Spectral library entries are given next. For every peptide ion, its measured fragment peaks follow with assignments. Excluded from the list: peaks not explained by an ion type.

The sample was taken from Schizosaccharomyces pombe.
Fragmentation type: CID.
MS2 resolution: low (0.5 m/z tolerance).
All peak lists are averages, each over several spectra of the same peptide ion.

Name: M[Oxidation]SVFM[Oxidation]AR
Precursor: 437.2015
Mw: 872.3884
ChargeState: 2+
MZ: [175.2, 207.2, 235.1, 393.3, 540.3, 541.4, 639.2]
RelativeIntensity: [3, 44, 32, 5, 15, 2, 100]
ion: ["y1", "a2", "b2", "y3", "y4", "y4 M+1", "y5"]
Certainty: 0.95

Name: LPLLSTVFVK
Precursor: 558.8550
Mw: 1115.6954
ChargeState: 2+
MZ: [211.2, 324.3, 393.3, 409.3, 437.4, 493.4, 502.5, 550.2, 593.4, 680.4, 681.5, 793.6, 794.6, 906.6, 907.6]
RelativeIntensity: [9, 15, 7, 9, 7, 7, 100, 23, 11, 54, 12, 41, 14, 31, 13]
ion: ["b2", "b3", "y3", "a4", "b4", "y9-H2O^2", "y9^2", "precursor-H2O^2", "y5", "y6", "y6 M+1", "y7", "y7 M+1", "y8", "y8 M+1"]
Certainty: 0.99

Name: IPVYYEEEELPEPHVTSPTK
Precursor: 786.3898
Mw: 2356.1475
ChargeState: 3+
MZ: [433.9, 533.5, 546.9, 603.6, 632.3, 732.5, 748.9, 765.5, 861.7, 866.5, 867.5, 943.1, 1024.7, 1074.3, 1092.5, 1093.6, 1122.7, 1152.5, 1153.4, 1265.5]
RelativeIntensity: [36, 12, 58, 59, 13, 12, 100, 17, 19, 47, 24, 30, 62, 38, 97, 48, 19, 57, 28, 20]
ion: ["y8^2", "y5", "y10^2", "y11^2", "y6", "y13^2", "y19^3", "b6", "y15^2", "y8", "y8 M+1", "y16^2", "y17^2", "y18^2", "y10", "y10 M+1", "y19^2", "b9", "b9 M+1", "b10"]
Certainty: 0.99

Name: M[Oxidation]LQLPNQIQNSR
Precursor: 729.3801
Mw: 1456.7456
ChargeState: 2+
MZ: [261.3, 376.3, 389.1, 478.8, 502.2, 504.4, 535.3, 590.5, 720.1, 938.6, 954.6, 956.4, 957.5, 1069.6, 1070.6, 1180.6, 1196.5, 1197.6]
RelativeIntensity: [6, 5, 24, 4, 22, 18, 4, 12, 12, 7, 8, 100, 36, 35, 7, 4, 4, 7]
ion: ["b2", "y3", "b3", "y8^2", "b4", "y4", "y9^2", "y10-H2O^2", "precursor-H2O^2", "y8-H2O", "b8", "y8", "y8 M+1", "y9", "y9 M+1", "y10-NH3", "b10", "y10"]
Certainty: 0.99

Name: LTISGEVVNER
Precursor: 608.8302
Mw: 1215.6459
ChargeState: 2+
MZ: [215.1, 304.2, 310.2, 397.3, 415.3, 418.2, 501.8, 517.3, 518.3, 573.3, 583.3, 600.0, 616.5, 682.3, 700.4, 745.4, 781.4, 799.5, 802.4, 803.5, 889.4, 890.5, 1002.5, 1003.5]
RelativeIntensity: [7, 7, 13, 8, 11, 51, 58, 56, 7, 6, 20, 58, 8, 23, 9, 23, 25, 10, 82, 15, 100, 21, 45, 13]
ion: ["b2", "y2", "b3-H2O", "b4-H2O", "b4", "y3", "y9^2", "y4", "y4 M+1", "a6", "b6-H2O", "precursor-H2O^2", "y5", "b7-H2O", "b7", "y6", "b8-H2O", "b8", "y7", "y7 M+1", "y8", "y8 M+1", "y9", "y9 M+1"]
Certainty: 0.99